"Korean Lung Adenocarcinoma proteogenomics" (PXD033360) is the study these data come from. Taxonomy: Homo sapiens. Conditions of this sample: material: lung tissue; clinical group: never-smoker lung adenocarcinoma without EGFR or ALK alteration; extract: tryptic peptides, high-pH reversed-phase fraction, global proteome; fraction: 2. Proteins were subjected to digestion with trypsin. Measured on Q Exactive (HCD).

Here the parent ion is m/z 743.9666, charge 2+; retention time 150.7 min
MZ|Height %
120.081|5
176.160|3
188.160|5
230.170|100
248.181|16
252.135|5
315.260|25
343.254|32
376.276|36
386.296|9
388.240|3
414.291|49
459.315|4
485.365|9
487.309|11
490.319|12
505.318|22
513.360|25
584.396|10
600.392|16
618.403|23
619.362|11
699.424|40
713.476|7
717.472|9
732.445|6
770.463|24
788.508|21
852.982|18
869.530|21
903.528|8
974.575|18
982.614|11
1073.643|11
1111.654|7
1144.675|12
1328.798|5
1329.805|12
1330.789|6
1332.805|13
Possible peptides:
* (+229.16)-LAVADAVIEK(+229.16) | 99%
Modifications: a TMT 6/10/11-plex tag on the N-terminus and a TMT 6/10/11-plex tag on K10
Formula: C62[13C]8H121N13[15N]2O19
Calculated monoisotopic mass: 1485.9172 Da
Matched intensity: 81%
Bond coverage: 9 of 9
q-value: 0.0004
Organism: Homo sapiens
Precursor neutral mass: 1485.919 Da
Stretches of unproven order: none
Fragment annotation: 230.170 -> cleaved tag | 315.260 -> a1 | 343.254 -> b1 | 376.276 -> y1 | 386.296 -> a2 | 414.291 -> b2 | 485.365 -> a3 | 487.309 -> y2-H2O | 505.318 -> y2 | 513.360 -> b3 | 584.396 -> b4 | 600.392 -> y3-H2O | 618.403 -> y3 | 699.424 -> b5 | 717.472 -> y4 | 770.463 -> b6 | 788.508 -> y5 | 869.530 -> b7 | 903.528 -> y6 | 974.575 -> y7 | 982.614 -> b8 | 1073.643 -> y8 | 1111.654 -> b9 | 1144.675 -> y9